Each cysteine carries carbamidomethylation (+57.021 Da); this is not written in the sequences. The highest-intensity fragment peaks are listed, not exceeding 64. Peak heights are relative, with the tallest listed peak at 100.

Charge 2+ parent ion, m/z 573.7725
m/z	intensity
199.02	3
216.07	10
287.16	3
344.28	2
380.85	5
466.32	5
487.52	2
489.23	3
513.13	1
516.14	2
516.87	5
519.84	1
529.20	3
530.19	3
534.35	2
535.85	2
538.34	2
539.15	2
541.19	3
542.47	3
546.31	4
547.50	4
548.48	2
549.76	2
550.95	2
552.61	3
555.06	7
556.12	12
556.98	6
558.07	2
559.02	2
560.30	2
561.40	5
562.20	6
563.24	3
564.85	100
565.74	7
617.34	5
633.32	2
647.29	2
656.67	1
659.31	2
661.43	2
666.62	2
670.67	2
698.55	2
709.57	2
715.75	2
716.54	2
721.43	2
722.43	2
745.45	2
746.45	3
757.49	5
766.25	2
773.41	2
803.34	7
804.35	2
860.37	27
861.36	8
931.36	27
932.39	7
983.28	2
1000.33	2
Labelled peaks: b2-17 at 199.02, b2 at 216.07, b3 at 287.16, y9^2 at 466.32, y4 at 489.23, y10^2 at 516.87, b6 at 530.19, prec-18^2 at 564.85, y5 at 617.34, y6 at 746.45, b8 at 773.41, y7 at 803.34, y7 isotope at 804.35, y8 at 860.37, y8 isotope at 861.36, y9 at 931.36, y9 isotope at 932.39
Putative peptide: NTAGGEQDNLK
Probability: 99%
Molecular formula: C45H75N15O20; Calculated mass: 1145.5313 Da; Share of listed intensity explained: 62%; Observed mass: 1145.530 Da; Order not shown by the fragments: N9-K11

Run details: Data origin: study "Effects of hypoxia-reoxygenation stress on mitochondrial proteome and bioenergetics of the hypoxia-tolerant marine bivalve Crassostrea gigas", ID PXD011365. Sampled organism(s): Magallana gigas. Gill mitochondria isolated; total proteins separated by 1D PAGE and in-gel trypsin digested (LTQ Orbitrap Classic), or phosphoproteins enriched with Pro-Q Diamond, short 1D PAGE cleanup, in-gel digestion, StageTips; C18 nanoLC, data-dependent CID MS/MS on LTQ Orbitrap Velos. The sample: material: gill mitochondria; extract: phosphoprotein-enriched mitochondrial proteins. The digest was prepared with trypsin. MS2 resolution: low (0.5 m/z tolerance).